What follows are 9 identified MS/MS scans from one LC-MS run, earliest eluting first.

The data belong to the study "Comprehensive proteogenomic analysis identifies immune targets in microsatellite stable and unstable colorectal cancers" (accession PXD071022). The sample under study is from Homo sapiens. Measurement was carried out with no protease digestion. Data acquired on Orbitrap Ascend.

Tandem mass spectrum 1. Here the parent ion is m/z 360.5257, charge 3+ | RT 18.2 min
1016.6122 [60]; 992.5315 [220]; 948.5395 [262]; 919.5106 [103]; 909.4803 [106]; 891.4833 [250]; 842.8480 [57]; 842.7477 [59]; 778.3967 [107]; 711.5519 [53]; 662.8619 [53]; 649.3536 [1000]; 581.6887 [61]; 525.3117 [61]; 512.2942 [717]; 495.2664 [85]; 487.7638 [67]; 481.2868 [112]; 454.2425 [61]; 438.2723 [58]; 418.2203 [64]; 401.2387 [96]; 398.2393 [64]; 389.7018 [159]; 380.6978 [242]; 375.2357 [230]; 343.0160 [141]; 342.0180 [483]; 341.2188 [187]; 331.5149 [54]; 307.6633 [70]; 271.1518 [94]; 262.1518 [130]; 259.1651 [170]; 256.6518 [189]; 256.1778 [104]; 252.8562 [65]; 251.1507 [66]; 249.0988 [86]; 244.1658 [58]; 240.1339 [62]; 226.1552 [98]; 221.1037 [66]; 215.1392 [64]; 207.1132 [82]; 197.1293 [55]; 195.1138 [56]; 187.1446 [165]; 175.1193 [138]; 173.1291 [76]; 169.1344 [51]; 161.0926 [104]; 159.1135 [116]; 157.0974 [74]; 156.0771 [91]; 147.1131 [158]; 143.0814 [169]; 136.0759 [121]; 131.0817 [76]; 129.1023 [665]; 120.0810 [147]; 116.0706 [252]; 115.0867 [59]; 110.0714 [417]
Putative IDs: {"STLEHHLSR": "99%"}
Ion assignments:
175.1193 → y1
262.1518 → y2
375.2357 → y3
512.2942 → y4
256.6518 → y4^2+
649.3536 → y5
778.3967 → y6
389.7018 → y6^2+
891.4833 → y7
992.5315 → y8
331.5149 → y8^3+
495.2664 → y4-NH3
380.6978 → y6-H2O^2+
487.7638 → y8-H2O^2+
161.0926 → a2
187.1446 → int TL-CO
197.1293 → int TL-H2O
215.1392 → int TL
251.1507 → int HL
110.0714 → immonium H

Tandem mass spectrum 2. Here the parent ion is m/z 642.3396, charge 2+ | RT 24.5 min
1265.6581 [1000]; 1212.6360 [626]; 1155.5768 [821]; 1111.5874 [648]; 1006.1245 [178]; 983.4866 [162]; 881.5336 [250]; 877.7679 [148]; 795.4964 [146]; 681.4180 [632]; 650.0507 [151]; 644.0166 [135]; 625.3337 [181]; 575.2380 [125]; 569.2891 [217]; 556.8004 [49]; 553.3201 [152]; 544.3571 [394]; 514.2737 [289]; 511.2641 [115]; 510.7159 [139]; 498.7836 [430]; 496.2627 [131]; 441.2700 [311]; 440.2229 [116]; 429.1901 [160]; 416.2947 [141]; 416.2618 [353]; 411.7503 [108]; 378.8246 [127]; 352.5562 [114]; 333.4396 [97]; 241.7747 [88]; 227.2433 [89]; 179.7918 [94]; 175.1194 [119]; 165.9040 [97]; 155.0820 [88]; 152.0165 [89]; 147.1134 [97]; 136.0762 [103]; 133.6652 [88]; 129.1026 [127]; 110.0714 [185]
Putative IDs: {"ATDDSLHQLRK": "99%"}
Ion assignments:
147.1134 → y1
416.2947 → y3
544.3571 → y4
681.4180 → y5
881.5336 → y7
441.2700 → y7^2+
498.7836 → y8^2+
1111.5874 → y9
1212.6360 → y10
569.2891 → b10^2+
129.1026 → y1-H2O
155.0820 → b2-H2O
110.0714 → immonium H

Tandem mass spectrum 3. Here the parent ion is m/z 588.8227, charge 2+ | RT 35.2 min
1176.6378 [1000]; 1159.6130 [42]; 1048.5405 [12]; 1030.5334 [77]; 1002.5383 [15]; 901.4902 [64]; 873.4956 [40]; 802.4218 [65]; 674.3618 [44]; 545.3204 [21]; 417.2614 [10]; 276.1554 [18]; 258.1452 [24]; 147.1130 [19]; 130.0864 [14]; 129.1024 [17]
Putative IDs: {"RIFQEQVEK": "99%"}
Ion assignments:
147.1130 → y1
276.1554 → y2
417.2614 → b3
545.3204 → b4
674.3618 → b5
802.4218 → b6
901.4902 → b7
1030.5334 → b8
129.1024 → y1-H2O
130.0864 → y1-NH3
258.1452 → y2-H2O
873.4956 → a7
1002.5383 → a8
1176.6378 → prec

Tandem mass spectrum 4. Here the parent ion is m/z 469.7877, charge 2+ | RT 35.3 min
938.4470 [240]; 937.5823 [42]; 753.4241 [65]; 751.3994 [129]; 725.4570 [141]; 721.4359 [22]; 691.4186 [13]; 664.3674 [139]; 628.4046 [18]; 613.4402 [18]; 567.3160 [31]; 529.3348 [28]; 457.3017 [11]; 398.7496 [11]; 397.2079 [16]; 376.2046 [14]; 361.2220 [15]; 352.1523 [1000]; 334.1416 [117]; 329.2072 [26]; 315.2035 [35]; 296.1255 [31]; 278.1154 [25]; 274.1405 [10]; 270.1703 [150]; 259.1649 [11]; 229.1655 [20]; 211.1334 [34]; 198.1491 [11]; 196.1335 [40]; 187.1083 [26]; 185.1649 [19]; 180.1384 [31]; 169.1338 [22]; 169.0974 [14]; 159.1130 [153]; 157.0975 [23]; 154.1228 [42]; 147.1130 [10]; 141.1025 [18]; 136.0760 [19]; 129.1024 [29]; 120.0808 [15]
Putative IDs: {"AAAPVLTPAK": "90%"}
Ion assignments:
147.1130 → y1
315.2035 → y3
529.3348 → y5
628.4046 → y6
725.4570 → y7
398.7496 → y8^2+
129.1024 → y1-H2O

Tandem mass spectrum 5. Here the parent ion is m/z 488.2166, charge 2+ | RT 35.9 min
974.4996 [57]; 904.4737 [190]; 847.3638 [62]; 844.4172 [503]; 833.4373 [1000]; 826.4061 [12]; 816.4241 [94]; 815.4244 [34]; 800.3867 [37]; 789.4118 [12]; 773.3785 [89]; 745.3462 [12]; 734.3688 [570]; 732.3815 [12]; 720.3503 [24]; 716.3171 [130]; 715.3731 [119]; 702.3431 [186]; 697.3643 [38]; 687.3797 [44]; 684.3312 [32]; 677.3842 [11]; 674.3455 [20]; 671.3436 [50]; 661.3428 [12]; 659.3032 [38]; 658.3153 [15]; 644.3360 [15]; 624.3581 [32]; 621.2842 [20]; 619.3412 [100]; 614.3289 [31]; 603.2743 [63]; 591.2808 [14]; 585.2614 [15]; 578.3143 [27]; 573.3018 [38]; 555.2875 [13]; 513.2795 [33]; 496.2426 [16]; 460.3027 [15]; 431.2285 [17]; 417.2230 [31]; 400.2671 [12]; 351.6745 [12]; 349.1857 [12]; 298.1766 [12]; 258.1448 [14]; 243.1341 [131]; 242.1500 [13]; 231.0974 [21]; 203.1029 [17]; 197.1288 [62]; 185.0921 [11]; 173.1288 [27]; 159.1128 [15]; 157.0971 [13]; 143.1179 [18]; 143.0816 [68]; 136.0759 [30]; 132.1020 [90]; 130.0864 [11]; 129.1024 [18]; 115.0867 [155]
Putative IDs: {"GAMGYGYEK": "90%"}
Ion assignments:
496.2426 → y4
659.3032 → y5
716.3171 → y6
847.3638 → y7
129.1024 → y1-H2O
130.0864 → y1-NH3
258.1448 → y2-H2O
136.0759 → immonium Y
Apparently also in the isolation window: AAVDRTTEL, 2+, precursor 488.26. Ions: y1 132.1020, b2 143.0816, b3 242.1500, b5 513.2795, b6 614.3289, y5 619.3412, b7 715.3731, y6 734.3688, y7 833.4373, b8 844.4172, y8 904.4737

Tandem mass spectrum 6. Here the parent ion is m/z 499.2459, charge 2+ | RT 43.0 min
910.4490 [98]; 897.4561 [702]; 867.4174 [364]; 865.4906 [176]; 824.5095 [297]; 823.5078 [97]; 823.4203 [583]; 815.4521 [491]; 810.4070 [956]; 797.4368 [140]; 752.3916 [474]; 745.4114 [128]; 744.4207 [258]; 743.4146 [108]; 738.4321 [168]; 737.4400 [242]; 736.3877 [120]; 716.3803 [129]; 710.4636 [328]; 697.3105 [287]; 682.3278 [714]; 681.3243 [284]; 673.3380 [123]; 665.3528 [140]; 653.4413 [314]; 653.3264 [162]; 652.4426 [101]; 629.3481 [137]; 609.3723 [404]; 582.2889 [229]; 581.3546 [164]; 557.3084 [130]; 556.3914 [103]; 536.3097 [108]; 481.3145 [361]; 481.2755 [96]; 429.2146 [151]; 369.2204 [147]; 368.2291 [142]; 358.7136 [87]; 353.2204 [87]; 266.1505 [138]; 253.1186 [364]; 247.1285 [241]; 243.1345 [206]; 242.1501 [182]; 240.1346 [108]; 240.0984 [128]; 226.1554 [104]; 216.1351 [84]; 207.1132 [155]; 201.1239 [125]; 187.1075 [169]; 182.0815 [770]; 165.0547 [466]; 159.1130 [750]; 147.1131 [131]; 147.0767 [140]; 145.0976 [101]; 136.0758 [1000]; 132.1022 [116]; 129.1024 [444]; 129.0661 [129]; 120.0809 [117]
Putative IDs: {"SSSAEFLEK": "90%"}
Ion assignments:
147.1131 → y1
536.3097 → y4
665.3528 → y5
736.3877 → y6
823.4203 → y7
910.4490 → y8
129.1024 → y1-H2O
147.0767 → a2
120.0809 → immonium F

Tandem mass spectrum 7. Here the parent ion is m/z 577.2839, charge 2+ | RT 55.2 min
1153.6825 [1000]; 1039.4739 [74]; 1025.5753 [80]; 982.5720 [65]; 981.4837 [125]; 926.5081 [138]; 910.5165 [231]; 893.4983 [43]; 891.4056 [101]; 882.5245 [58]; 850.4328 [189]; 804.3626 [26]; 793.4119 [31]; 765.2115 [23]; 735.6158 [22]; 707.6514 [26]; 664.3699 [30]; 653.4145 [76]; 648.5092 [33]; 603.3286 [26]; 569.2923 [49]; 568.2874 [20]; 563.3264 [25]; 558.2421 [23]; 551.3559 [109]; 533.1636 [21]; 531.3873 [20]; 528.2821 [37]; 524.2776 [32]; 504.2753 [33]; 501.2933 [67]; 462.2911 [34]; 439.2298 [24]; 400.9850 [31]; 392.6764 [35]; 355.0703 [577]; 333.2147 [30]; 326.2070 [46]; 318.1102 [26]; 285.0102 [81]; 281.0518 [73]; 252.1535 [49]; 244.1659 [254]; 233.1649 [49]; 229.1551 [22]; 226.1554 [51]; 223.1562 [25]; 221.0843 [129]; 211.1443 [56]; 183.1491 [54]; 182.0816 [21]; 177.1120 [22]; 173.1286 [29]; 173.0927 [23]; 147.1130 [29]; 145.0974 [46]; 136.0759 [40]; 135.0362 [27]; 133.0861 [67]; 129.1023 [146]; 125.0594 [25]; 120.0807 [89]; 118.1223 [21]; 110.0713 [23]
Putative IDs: {"ATMGETVMSVK": "90%"}
Ion assignments:
147.1130 → y1
333.2147 → y3
563.3264 → y5
664.3699 → y6
793.4119 → y7
850.4328 → y8
981.4837 → y9
173.0927 → b2
129.1023 → y1-H2O
229.1551 → y2-NH3
145.0974 → a2
568.2874 → prec-H2O^2+
Apparently also in the isolation window: KVNNFPPLPK, 2+, precursor 577.34. Ions: y2 244.1659, y5 551.3559, b5 603.3286, b8 910.5165, y8 926.5081, y9 1025.5753

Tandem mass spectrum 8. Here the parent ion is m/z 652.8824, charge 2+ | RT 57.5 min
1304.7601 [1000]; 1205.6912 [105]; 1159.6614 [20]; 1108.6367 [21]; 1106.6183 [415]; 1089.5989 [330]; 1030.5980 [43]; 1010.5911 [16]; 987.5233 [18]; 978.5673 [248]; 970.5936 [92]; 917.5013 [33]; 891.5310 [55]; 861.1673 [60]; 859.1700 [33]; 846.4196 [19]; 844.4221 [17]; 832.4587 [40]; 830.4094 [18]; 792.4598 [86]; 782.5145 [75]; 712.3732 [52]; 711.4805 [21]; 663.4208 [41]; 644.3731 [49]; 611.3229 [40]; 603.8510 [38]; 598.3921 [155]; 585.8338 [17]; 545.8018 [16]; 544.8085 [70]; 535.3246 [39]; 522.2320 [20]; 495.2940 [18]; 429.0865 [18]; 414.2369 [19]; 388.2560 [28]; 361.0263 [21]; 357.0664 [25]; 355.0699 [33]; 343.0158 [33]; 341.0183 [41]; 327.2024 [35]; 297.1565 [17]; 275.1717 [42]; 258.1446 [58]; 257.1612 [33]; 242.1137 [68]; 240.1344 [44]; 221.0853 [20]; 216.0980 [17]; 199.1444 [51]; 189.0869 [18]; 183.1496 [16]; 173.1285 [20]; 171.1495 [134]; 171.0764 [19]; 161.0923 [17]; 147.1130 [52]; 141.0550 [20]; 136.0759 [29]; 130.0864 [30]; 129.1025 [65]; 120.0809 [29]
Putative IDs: {"VVQSVEKFIQK": "99%"}
Ion assignments:
147.1130 → y1
275.1717 → y2
388.2560 → y3
535.3246 → y4
663.4208 → y5
792.4598 → y6
891.5310 → y7
978.5673 → y8
1106.6183 → y9
1205.6912 → y10
199.1444 → b2
327.2024 → b3
414.2369 → b4
917.5013 → b8
1030.5980 → b9
129.1025 → y1-H2O
130.0864 → y1-NH3
257.1612 → y2-H2O
258.1446 → y2-NH3
1089.5989 → y9-NH3
544.8085 → y9-H2O^2+
495.2940 → b5-H2O
171.1495 → a2
644.3731 → prec-NH3^2+
1304.7601 → prec
216.0980 → int QS
120.0809 → immonium F

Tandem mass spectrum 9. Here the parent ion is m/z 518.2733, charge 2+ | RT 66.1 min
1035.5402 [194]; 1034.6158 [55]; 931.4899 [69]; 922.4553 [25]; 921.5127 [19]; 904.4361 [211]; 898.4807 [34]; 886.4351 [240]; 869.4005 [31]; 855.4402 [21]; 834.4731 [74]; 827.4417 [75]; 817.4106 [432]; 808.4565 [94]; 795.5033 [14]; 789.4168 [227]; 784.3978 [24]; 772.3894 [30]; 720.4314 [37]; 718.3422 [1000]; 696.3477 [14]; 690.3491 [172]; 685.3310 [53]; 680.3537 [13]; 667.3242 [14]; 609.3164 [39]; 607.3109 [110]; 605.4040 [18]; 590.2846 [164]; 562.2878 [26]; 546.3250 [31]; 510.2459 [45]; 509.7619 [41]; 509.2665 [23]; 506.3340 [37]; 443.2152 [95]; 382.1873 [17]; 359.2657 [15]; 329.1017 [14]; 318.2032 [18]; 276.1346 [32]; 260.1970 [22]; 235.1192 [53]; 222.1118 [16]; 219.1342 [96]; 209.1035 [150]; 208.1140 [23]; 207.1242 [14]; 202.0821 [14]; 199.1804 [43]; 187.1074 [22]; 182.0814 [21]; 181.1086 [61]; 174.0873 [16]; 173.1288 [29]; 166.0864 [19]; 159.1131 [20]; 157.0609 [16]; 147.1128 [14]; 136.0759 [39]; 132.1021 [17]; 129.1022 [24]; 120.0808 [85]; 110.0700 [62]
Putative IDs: {"HAPHFQVSL": "99%"}
Ion assignments:
132.1021 → y1
219.1342 → y2
318.2032 → y3
827.4417 → y7
898.4807 → y8
209.1035 → b2
443.2152 → b4
222.1118 → b4^2+
590.2846 → b5
718.3422 → b6
817.4106 → b7
904.4361 → b8
886.4351 → b8-H2O
181.1086 → a2
562.2878 → a5
690.3491 → a6
789.4168 → a7
509.2665 → prec-H2O^2+
509.7619 → prec-NH3^2+
1035.5402 → prec
159.1131 → int VS-CO
187.1074 → int VS
207.1242 → int PH-CO
235.1192 → int PH
276.1346 → int FQ
382.1873 → int PHF
510.2459 → int PHFQ
609.3164 → int PHFQV
696.3477 → int PHFQVS
110.0700 → immonium H
120.0808 → immonium F